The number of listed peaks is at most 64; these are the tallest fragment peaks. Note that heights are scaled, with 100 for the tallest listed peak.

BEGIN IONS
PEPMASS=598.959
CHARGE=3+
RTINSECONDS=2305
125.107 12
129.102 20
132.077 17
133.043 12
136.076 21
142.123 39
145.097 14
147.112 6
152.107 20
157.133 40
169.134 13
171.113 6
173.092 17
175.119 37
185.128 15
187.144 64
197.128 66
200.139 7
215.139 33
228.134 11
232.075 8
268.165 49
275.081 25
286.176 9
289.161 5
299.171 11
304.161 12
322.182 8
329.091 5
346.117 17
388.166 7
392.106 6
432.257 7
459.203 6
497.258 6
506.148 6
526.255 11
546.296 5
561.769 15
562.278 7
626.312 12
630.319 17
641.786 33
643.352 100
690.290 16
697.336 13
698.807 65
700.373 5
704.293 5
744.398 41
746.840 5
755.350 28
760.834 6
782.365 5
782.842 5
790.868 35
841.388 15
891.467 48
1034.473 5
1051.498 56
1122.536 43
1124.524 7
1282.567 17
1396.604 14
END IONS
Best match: LTAINC(cam)AC(cam)FTPNKER
How sure: confident
Modifications: carbamidomethylation on C6 and carbamidomethylation on C8 | Elemental formula: C75H123N23O24S2 | Bond coverage: 14 of 14 | Observed mass: 1793.855 Da
Assigned peaks: 133.043 (Imm-C(cam)); 145.097 (int. TA-CO); 157.133 (int. AI-CO); 173.092 (int. TA); 175.119 (y1+); 185.128 (int. AI); 187.144 (a2+); 197.128 (b2-H2O+); 200.139 (int. IN-CO); 215.139 (b2+); 228.134 (int. IN); 232.075 (int. C(cam)A); 268.165 (b3-H2O+); 275.081 (int. NC(cam)); 286.176 (b3+); 299.171 (int. AIN); 304.161 (y2+); 322.182 (y5++); 346.117 (int. NC(cam)A); 388.166 (int. INC(cam)); 392.106 (int. C(cam)AC(cam)); 432.257 (y3+); 459.203 (int. AINC(cam)); 506.148 (int. NC(cam)AC(cam)); 526.255 (y8++); 546.296 (y4+); 561.769 (y9++); 641.786 (y10++); 643.352 (y5+); 690.290 (y11-NH3++); 698.807 (y11++); 744.398 (y6+); 746.840 (y12-NH3++); 755.350 (y12++); 790.868 (y13++); 841.388 (y14++); 891.467 (y7+); 1034.473 (y8-NH3+); 1051.498 (y8+); 1122.536 (y9+); 1282.567 (y10+); 1396.604 (y11+)

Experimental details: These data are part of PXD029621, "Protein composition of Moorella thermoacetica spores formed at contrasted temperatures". Taxonomy: Moorella thermoacetica ATCC 39073. Sample conditions: strain: ATCC 39073; material: spores; treatment: sporulation at 55 °C; medium: meat liver agar; extract: total spore protein extract. The digesting enzyme was trypsin. Fragmentation was carried out by HCD, with Exactive Plus as the instrument.